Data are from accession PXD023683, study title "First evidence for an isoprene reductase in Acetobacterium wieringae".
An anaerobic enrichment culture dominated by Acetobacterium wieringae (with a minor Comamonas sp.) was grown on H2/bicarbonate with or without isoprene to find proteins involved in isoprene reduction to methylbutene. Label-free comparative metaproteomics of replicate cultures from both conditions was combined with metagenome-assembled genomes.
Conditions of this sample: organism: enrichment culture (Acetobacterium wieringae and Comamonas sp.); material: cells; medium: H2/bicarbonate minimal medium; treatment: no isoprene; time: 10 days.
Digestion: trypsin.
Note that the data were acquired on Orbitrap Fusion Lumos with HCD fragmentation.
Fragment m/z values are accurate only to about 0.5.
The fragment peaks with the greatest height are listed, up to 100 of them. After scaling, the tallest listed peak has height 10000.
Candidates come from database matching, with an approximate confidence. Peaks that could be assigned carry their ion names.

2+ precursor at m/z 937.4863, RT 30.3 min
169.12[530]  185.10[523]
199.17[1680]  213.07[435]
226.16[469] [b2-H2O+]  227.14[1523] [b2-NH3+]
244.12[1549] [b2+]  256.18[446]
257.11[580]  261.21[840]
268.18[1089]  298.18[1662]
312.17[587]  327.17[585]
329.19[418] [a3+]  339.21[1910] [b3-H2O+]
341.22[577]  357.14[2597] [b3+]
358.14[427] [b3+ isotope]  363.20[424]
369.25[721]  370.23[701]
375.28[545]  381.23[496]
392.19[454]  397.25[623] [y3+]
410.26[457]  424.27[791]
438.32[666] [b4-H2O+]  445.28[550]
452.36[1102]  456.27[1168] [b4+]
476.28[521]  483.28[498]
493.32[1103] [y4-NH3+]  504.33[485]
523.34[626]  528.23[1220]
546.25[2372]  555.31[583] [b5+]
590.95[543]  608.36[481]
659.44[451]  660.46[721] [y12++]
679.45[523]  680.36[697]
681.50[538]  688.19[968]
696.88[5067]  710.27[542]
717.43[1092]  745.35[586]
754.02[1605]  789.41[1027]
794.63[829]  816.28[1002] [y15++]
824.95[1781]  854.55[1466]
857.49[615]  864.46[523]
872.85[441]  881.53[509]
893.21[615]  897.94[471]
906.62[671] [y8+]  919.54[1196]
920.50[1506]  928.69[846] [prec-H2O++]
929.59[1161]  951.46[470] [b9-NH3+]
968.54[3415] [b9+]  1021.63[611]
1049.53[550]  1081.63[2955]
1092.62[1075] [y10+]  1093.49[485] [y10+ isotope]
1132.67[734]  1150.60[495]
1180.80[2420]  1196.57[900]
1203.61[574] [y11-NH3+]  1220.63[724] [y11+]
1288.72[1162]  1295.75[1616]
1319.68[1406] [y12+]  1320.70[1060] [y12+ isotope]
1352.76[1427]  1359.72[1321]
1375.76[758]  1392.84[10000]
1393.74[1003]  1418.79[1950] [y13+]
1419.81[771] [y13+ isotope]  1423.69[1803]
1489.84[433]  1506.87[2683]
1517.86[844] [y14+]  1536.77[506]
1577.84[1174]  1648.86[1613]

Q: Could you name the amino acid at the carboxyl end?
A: Lysine, written K.

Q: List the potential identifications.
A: NELVVVQGESHTALYSK
Estimated confidence: 99%

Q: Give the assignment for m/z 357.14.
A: m/z 357.14: b3+, the first 3 residues (NEL), charge 1+.